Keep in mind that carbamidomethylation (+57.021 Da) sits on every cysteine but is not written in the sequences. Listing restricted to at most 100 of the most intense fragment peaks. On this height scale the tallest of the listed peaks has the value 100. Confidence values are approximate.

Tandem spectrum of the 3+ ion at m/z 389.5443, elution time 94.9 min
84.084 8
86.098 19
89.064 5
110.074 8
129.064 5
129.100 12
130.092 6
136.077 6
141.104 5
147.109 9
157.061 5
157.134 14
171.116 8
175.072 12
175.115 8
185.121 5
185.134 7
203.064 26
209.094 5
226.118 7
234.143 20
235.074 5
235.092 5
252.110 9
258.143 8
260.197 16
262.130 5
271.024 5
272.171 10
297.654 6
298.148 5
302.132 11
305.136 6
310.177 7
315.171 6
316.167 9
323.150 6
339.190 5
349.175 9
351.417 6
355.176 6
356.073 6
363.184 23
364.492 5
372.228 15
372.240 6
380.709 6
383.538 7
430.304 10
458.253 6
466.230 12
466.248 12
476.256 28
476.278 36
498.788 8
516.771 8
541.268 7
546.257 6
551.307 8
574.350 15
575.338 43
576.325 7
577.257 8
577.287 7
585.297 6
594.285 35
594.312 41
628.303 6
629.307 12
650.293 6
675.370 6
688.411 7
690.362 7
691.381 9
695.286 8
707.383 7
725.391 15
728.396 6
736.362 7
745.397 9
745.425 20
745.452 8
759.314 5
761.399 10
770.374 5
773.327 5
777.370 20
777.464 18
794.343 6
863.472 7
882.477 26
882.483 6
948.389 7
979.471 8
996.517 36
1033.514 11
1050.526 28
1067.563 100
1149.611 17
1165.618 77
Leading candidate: VANHGNGSGLLK
Confidence: 99%
Alternatives: -
Molecular formula: C49H83N17O16 | Calculated monoisotopic mass: 1165.6204 Da | Bond coverage: 10 of 11 | From protein: Probable tRNA-dihydrouridine synthase (dus, O25427) | Position in protein: 103-114
Annotated peaks: Imm-L/I 86.10, Imm-H 110.07, b2 171.12, internal SGL 258.14, y2 260.20, parent-H2O 3+ 383.54, y4 430.30, y6 574.35, b7 650.29, y7 688.41, y8-NH3 728.40, y8 745.43, b9 794.34, y9 882.48, y10 996.52, y11-NH3 1050.53, y11 1067.56

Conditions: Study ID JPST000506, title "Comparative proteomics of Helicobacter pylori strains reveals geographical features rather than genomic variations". Conditions of this sample: organism: Helicobacter pylori. The peptides result from digestion with trypsin.